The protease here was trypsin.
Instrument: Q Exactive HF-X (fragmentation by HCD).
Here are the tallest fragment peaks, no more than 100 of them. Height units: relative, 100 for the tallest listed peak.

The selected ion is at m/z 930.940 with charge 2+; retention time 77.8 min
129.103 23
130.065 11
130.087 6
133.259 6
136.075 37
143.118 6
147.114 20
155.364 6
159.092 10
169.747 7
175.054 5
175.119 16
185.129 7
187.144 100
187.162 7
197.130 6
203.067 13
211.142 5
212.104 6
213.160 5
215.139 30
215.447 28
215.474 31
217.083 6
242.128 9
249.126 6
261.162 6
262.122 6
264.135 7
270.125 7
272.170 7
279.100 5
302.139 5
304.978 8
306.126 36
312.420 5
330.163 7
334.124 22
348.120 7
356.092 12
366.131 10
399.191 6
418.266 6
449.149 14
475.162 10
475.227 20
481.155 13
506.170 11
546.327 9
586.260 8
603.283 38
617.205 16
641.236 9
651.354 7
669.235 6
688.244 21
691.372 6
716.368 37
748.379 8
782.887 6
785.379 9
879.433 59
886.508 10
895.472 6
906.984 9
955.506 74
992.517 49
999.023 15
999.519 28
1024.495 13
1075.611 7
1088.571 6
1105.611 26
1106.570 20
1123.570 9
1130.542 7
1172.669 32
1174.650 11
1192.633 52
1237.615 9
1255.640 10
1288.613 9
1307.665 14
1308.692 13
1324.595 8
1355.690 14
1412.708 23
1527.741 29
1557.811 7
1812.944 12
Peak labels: 175.119 -> y1 +R | 475.227 -> y4 +GNE | 603.283 -> y5 +Q | 716.368 -> y6 +I | 879.433 -> y7 +Y | 992.517 -> y8 +L | 1105.611 -> y9 +L | 1192.633 -> y10 +S | 1355.690 -> y11 +Y | 1412.708 -> y12 +G | 1527.741 -> y13 +D | 334.124 -> b2 +M[+15.9949]W | 449.149 -> b3 +D | 506.170 -> b4 +G | 669.235 -> b5 +Y | 586.260 -> y5-NH3 | 1088.571 -> y9-NH3 | 270.125 -> b2-CH4SO | 306.126 -> a2 | 641.236 -> a5 | 136.075 -> Y immonium | 159.092 -> W immonium
Best hit: M[+15.9949]WDGYSLLYIQGNER
Match probability: 90%
Modified residues: oxidation on M1
Molecular formula: C83H121N21O26S
Calculated monoisotopic mass: 1859.8512 Da
Order not shown by the fragments: M1-W2, G12-E14